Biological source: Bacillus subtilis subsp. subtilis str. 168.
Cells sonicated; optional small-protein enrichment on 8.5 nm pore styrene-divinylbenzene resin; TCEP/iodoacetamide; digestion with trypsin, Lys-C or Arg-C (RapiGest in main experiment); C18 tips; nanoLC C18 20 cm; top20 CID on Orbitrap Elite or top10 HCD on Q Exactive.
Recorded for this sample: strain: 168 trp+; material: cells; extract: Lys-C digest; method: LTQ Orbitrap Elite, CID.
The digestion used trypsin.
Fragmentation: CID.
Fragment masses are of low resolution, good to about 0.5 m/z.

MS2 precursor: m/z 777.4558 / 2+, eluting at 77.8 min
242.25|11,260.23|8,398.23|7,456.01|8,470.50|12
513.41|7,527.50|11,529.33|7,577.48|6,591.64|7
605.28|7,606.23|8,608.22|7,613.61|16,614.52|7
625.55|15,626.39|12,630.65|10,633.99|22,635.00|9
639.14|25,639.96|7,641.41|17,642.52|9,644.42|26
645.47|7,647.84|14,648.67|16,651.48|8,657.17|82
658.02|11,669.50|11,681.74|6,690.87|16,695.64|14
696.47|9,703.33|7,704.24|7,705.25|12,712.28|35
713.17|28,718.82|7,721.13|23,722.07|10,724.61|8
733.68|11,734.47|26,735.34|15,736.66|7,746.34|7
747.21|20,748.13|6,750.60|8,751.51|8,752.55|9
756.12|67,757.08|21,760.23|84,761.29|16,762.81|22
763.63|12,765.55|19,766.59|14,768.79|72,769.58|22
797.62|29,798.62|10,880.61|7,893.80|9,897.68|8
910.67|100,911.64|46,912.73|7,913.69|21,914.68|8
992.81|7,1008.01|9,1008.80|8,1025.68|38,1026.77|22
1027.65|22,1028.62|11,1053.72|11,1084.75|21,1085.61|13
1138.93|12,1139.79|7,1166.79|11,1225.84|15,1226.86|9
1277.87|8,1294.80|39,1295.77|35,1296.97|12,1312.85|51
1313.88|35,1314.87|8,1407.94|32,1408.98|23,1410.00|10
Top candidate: LQSSLDLRNGPLLK - high, 99%
Mods: none
Elemental formula: C68H120N20O21
Mass error: +2.2 ppm
Explained intensity: 50%
Bond coverage: 12 of 13
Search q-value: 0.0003
Protein match: Surfactin synthase subunit 2 (srfAB, Q04747)
Residues: 3221-3234
Observed mass: 1552.897 Da
Order not fixed by the main ion series: P11-L12
Ions assigned: 260.23 (y2), 470.50 (y4), 527.50 (y5), 641.41 (y6), 797.62 (y7), 910.67 (y8), 456.01 (y8^2), 1025.68 (y9), 513.41 (y9^2), 1138.93 (y10), 1225.84 (y11), 613.61 (y11^2), 1312.85 (y12), 657.17 (y12^2), 721.13 (y13^2), 242.25 (b2), 529.33 (b5), 644.42 (b6), 913.69 (b8), 1084.75 (b10), 1294.80 (b12), 1407.94 (b13), 398.23 (b4-18), 1277.87 (b12-17), 768.79 (p-18^2), 642.52 (y6 iso1), 645.47 (b6 iso1), 798.62 (y7 iso1), 911.64 (y8 iso1), 914.68 (b8 iso1), 1026.77 (y9 iso1), 1085.61 (b10 iso1), 1139.79 (y10 iso1), 1226.86 (y11 iso1), 1295.77 (b12 iso1), 1313.88 (y12 iso1), 1408.98 (b13 iso1)